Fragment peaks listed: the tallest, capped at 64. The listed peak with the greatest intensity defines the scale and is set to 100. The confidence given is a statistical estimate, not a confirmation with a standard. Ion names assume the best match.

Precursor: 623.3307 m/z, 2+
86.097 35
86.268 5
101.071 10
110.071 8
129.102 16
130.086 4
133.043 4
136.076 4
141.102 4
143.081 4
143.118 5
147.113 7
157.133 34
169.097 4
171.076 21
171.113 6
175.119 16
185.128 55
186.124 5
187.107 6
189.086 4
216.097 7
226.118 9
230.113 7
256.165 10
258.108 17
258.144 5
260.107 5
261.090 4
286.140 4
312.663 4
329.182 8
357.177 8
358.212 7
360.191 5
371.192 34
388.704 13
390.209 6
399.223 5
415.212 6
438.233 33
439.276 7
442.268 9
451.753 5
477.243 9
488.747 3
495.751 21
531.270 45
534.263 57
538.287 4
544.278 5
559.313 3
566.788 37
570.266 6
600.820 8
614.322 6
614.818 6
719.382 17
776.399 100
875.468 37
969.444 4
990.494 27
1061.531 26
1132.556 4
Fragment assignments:
y1 +R: 175.119
y3 +SQ: 390.209
y4 +S: 477.243
y5 +G: 534.263
y6 +K(+57.02): 719.382
y6^2: 360.191
y7 +G: 776.399
y7^2: 388.704
y8 +V: 875.468
y8^2: 438.233
y9 +D: 990.494
y9^2: 495.751
y10 +A: 1061.531
y10^2: 531.270
y11^2 +A: 566.788
b2 +LA: 185.128
b3 +A: 256.165
b4 +D: 371.192
a2: 157.133
precursor-H2O^2: 614.322
precursor-NH3^2: 614.818
int(AA): 143.081
int(SQ): 216.097
int(AAD): 258.108
int(ADV): 286.140
int(AADV): 357.177
L/I immonium: 86.097
Q immonium: 101.071
Assignment: LAADVGK(+57.02)GSSQR (0.90)
Modifications: carbamidomethylation on K7
Formula: C50H88N18O19
Share of listed intensity explained: 75%
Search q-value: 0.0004
Protein: ADP/ATP translocase 1 (Slc25a4, P48962)
Species: Mus musculus
Residues whose order the peaks leave open: S10-Q11

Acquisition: Sample from Mus musculus. The sample was digested using trypsin. Recorded with HCD fragmentation (instrument: Q Exactive Plus).